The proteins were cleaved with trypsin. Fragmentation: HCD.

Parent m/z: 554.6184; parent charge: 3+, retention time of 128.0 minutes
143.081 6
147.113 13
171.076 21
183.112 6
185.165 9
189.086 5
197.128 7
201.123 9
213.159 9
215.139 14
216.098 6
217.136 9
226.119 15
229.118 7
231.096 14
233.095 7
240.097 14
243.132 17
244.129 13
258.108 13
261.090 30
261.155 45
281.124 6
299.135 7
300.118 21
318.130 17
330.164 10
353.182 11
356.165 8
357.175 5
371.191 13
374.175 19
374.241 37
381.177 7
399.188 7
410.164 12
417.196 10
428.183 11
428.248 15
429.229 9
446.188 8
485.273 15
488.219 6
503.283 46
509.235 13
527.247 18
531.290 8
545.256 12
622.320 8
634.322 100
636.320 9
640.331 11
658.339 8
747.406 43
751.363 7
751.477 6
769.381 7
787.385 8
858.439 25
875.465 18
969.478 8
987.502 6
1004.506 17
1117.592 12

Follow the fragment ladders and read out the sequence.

The precursor m/z of 554.6184 at charge 3+ translates to a neutral mass of 1660.833 Da.

Stepping through the y ions from the C-terminus, beginning from water plus a proton (19.018):
y1 147.113: +128.095 = K
y2 261.155: +114.042 = N
y3 374.241: +113.086 = L/I
y4 503.283: +129.042 = E
y5 634.322: +131.039 = M
y6 747.406: +113.084 = L/I
y7 875.465: +128.059 = Q
y8 1004.506: +129.041 = E
y9 1117.592: +113.086 = L/I
Taking the last y ion from MH+ leaves 544.25 = a gap that this step does not resolve

b ladder, starting at 1.007 for a proton, read from the N-terminus:
b? 216.098: +215.091 = maybe N + T, or Q + S; order not shown
b? 446.188: +230.090 = maybe E + T, or M + V; order not shown
b? 545.256: +99.068 = V
b? 658.339: +113.083 = L/I
b? 787.385: +129.046 = E

These singly charged ions give only part of the sequence: [gap 215.091][gap 230.090]VLEQLMELNK. Each L may be isoleucine.

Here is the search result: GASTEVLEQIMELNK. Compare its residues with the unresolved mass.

- GAS: calculated 215.091, observed 215.091
- TE: calculated 230.090, observed 230.090
Whole peptide: calculated 1660.834 Da, measured 1660.833.

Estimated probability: 0.99
Annotation:
147.113: y1
171.076: ST-H2O internal
185.165: VL-CO internal
189.086: ST internal
201.123: EV-CO internal
213.159: VL internal
215.139: LE-CO internal
216.098: b3
229.118: EV internal
231.096: TE internal
233.095: ME-CO internal
240.097: EQ-H2O internal
243.132: LE internal
244.129: y2-NH3
258.108: EQ internal
261.090: ME internal
261.155: y2
299.135: b4-H2O
300.118: STE-H2O internal
318.130: STE internal
330.164: TEV internal
353.182: LEQ-H2O internal
356.165: IME-H2O internal
357.175: ELN internal
371.191: LEQ internal
374.175: IME internal
374.241: y3
417.196: STEV internal
429.229: y7-H2O(2+)
446.188: b5
485.273: y4-H2O
488.219: MELN internal
503.283: y4
527.247: b6-H2O
545.256: b6
634.322: y5
640.331: b7-H2O
658.339: b7
747.406: y6
787.385: b8
858.439: y7-NH3
875.465: y7
1004.506: y8
1117.592: y9